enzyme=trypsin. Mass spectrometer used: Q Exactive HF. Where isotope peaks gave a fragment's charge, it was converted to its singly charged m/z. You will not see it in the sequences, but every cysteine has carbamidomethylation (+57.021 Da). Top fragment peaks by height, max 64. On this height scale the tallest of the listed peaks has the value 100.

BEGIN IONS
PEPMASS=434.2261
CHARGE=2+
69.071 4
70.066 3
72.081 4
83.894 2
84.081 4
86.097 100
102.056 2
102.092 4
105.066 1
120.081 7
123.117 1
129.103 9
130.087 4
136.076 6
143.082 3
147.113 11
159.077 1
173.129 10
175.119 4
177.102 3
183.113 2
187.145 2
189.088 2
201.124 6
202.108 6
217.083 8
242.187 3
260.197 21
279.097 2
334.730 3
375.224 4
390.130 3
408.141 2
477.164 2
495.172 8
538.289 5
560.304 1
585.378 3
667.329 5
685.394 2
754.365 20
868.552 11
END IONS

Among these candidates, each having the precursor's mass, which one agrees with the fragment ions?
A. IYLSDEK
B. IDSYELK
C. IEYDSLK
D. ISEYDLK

The peptide is ISEYDLK (D). Ion matches (b and y): 2 for A, 3 for B, 3 for C and 7 for D.

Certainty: 0.99
Labelled peaks:
84.081 imm(K-NH3)
86.097 imm(L/I)
102.056 imm(E)
129.103 y1-H2O+
130.087 y1-NH3+
136.076 imm(Y)
147.113 y1+
173.129 a2+
183.113 b2-H2O+
189.088 int(SE-CO)
201.124 b2+
217.083 int(SE)
242.187 y2-H2O+
260.197 y2+
279.097 int(YD)
375.224 y3+
390.130 int(EYD-H2O)
408.141 int(EYD)
495.172 int(SEYD)
538.289 y4+
667.329 y5+
754.365 y6+